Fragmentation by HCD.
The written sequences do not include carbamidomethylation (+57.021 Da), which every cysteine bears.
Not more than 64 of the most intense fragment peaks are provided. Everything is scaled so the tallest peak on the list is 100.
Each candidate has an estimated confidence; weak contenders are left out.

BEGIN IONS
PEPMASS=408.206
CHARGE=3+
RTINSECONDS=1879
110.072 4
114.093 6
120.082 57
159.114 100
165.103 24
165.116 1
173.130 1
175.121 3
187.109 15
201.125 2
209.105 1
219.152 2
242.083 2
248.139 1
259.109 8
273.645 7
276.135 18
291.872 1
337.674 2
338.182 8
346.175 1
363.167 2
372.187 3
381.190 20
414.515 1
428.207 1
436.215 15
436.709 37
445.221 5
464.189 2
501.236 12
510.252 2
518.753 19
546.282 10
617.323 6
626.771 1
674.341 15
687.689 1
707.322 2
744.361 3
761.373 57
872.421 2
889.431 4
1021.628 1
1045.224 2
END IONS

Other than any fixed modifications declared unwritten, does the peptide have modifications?
None to report.

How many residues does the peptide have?
11 residues.

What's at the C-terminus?
Arginine (R)

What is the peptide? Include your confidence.
SVFQSGAHAYR
Conf.: 99%

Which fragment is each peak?
110.072 imm. H
120.082 imm. F
159.114 a2
175.121 y1
187.109 b2
209.105 int(AH)
248.139 int(FQ-CO)
273.645 y4++
276.135 int(FQ)
337.674 y6++
338.182 y2
346.175 y9+++
363.167 int(FQS)
372.187 y7-H2O++
381.190 y7++
436.215 y8-H2O++
436.709 y8-NH3++
445.221 y8++
518.753 y9++
546.282 y4
617.323 y5
674.341 y6
761.373 y7
889.431 y8